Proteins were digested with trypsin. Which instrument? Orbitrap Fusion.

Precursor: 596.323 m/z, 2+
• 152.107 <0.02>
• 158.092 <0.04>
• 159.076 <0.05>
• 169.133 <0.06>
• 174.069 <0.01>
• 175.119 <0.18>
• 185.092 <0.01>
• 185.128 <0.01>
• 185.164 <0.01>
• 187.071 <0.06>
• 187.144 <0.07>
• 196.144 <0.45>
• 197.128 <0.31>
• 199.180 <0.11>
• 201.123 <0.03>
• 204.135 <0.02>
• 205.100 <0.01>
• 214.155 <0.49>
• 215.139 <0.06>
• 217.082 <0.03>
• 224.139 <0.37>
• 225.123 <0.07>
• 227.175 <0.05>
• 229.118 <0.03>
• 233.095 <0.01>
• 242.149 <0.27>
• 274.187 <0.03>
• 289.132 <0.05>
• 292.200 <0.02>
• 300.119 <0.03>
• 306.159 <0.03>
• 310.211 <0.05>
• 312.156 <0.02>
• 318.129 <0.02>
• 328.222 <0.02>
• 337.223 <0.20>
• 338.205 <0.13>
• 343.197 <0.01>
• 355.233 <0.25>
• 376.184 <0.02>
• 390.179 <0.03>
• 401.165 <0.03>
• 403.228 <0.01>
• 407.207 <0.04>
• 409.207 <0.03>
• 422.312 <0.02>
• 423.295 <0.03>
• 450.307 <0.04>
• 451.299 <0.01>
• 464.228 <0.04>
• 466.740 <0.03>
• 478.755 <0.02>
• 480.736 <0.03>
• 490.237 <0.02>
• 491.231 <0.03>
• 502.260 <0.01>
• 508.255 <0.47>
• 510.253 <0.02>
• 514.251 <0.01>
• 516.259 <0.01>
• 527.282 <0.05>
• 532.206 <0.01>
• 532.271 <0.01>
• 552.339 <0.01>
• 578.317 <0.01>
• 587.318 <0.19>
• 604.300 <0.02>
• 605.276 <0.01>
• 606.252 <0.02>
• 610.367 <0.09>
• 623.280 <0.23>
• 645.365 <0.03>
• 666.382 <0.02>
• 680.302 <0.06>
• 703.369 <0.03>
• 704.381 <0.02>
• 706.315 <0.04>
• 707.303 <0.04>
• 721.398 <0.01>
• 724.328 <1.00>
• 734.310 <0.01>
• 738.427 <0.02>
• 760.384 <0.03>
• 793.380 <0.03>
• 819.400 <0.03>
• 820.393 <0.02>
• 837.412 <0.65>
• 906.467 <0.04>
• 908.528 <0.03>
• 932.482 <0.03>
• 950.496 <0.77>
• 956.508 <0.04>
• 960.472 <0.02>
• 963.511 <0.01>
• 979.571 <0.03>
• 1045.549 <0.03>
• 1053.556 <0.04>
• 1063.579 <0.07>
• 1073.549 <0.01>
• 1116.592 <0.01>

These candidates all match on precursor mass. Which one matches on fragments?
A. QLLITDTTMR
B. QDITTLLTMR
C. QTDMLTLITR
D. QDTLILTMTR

A, that is, QLLITDTTMR. Ion types: b and y; matched: 11 for A, 4 for B, 2 for C and 4 for D.

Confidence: very strong
Fragment annotation: 724.328 = y6; 950.496 = y8; 837.412 = y7; 214.155 = a2; 508.255 = y4; 224.139 = b2-H2O; 197.128 = int. IT-H2O; 242.149 = b2; 355.233 = b3; 623.280 = y5; 337.223 = b3-H2O; 587.318 = precursor-H2O^2; 175.119 = y1; 338.205 = b3-NH3; 199.180 = int. LL-CO; 1063.579 = y9; 187.144 = int. IT-CO; 225.123 = b2-NH3; 215.139 = int. IT; 289.132 = y2-NH3; 310.211 = int. LIT-H2O; 227.175 = int. LL; 407.207 = y3; 706.315 = y6-H2O; 450.307 = b4-H2O; 158.092 = y1-NH3; 707.303 = y6-NH3; 306.159 = y2; 390.179 = y3-NH3; 819.400 = y7-H2O; 932.482 = y8-H2O; 491.231 = y4-NH3; 300.119 = int. TDT-H2O; 217.082 = int. TD; 666.382 = b6-H2O; 318.129 = int. TDT; 820.393 = y7-NH3; 606.252 = y5-NH3; 328.222 = int. LIT; 552.339 = b5-NH3; 233.095 = int. TM; 205.100 = int. TM-CO; 605.276 = y5-H2O